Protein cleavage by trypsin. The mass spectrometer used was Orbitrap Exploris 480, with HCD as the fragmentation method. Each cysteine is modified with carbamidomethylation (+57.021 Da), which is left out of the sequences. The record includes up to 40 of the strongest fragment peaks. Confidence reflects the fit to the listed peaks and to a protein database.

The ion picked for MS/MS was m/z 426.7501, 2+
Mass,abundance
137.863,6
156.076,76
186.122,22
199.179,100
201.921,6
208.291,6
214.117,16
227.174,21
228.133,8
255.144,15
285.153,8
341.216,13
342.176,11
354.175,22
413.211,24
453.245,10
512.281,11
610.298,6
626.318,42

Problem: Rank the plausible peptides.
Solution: IINVASVH 99%

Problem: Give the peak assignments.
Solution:
* 156.076 = y1+
* 255.144 = y2+
* 342.176 = y3+
* 413.211 = y4+
* 512.281 = y5+
* 626.318 = y6+
* 227.174 = b2+
* 341.216 = b3+
* 199.179 = a2+
* 186.122 = int NV-CO
* 214.117 = int NV
* 228.133 = int IN
* 285.153 = int NVA

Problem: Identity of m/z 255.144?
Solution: The peak at m/z 255.144 belongs to y2+, i.e. the last 2 residues (VH), charge 1+.

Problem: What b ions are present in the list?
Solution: b2 and b3.

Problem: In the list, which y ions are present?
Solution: y1, y2, y3, y4, y5 and y6.

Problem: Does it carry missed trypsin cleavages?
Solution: No, none.